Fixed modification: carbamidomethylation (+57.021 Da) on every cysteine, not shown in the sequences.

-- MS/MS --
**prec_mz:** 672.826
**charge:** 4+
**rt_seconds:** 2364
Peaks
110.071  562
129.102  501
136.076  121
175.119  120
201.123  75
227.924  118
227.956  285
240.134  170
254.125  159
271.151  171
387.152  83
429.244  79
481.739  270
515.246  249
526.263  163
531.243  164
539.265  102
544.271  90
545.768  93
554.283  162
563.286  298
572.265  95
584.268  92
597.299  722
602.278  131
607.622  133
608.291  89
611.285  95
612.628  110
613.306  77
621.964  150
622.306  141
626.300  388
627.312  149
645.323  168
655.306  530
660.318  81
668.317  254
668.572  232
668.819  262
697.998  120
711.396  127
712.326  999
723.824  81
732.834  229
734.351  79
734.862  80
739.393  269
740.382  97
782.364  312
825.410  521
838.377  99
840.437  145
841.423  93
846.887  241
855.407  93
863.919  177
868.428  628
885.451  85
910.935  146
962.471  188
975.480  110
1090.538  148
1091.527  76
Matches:
#1 NRPGNSLEKEVENMGAHLN[+0.9840]AYSTR (prob. 0.99)
Molecular formula: C111H178N36O40S; Calculated mass: 2687.2722 Da; Protein: Cytochrome b-c1 complex subunit 1, mitochondrial (LOC101719627, G5AVL7); Protein positions: 103-126; Organism: Heterocephalus glaber; Neutral mass: 2687.275 Da
Interpreted peaks: 712.326 (y6) | 597.299 (y5) | 868.428 (b8) | 110.071 (H immonium) | 825.410 (y7) | 626.300 (b6) | 782.364 (y14^2+) | 563.286 (b10^2+) | 481.739 (y8^2+) | 668.819 (p-NH3^4+ isotope) | 846.887 (y15^2+) | 668.572 (p-NH3^4+) | 732.834 (y13^2+) | 962.471 (y8) | 863.919 (b16^2+) | 271.151 (b2) | 526.263 (y4) | 554.283 (b10-H2O^2+) | 254.125 (b2-NH3) | 621.964 (b17^3+) | 1090.538 (y10) | 910.935 (y16^2+) | 840.437 (a8) | 607.622 (y16^3+) | 602.278 (y11-H2O^2+) | 136.076 (Y immonium) | 175.119 (y1) | 697.998 (b19^3+) | 539.265 (b5) | 838.377 (y15-NH3^2+) | 611.285 (y11^2+) | 545.768 (y10^2+) | 855.407 (b16-NH3^2+) | 608.291 (b6-H2O) | 723.824 (y13-H2O^2+) | 201.123 (int. SL)

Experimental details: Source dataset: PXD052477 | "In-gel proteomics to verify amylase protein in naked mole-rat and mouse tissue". The study's record names Mus musculus and Heterocephalus glaber. Tissue homogenized in RIPA, SDS-PAGE, gel bands (22-65 kDa) excised, reduced, alkylated, trypsin digested, StageTip cleanup; nanoLC C18 on Orbitrap Exploris 480 with FAIMS (-40/-60 V), DDA top 12. Conditions of this sample: extract: in-gel tryptic digest. The peptides result from digestion with trypsin. MS instrument: Orbitrap Exploris 480 | fragmentation: HCD.